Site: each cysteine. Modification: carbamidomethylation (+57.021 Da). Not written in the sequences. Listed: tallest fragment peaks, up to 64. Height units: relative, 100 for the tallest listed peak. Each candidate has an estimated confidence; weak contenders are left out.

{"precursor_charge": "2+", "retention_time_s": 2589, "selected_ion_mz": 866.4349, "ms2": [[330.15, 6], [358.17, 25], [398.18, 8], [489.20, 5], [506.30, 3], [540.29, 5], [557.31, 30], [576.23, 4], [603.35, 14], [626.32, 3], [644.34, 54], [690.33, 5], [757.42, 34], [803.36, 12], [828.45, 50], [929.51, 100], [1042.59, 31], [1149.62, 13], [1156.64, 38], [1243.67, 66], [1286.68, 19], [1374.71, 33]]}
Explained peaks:
m/z 557.31: y5
m/z 644.34: y6 +S
m/z 757.42: y7 +L
m/z 828.45: y8 +A
m/z 929.51: y9 +T
m/z 1042.59: y10 +L
m/z 1156.64: y11 +N
m/z 1243.67: y12 +S
m/z 1374.71: y13 +M
m/z 803.36: b7
Call: DLEMSNLTALSPLDGR
Certainty: 0.99
Mods: none
Precursor mass error: +2.5 ppm
Bond coverage: 9 of 15
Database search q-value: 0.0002
Order not shown by the fragments: D1-E3, P12-R16

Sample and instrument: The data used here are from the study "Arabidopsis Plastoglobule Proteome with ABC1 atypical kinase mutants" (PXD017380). Source species: Arabidopsis thaliana. The sample: strain: Col-0; time: 2.5 weeks growth; medium: soil, 16 hour photoperiod. Digestion was done with trypsin. What were the spectra measured on? Q Exactive.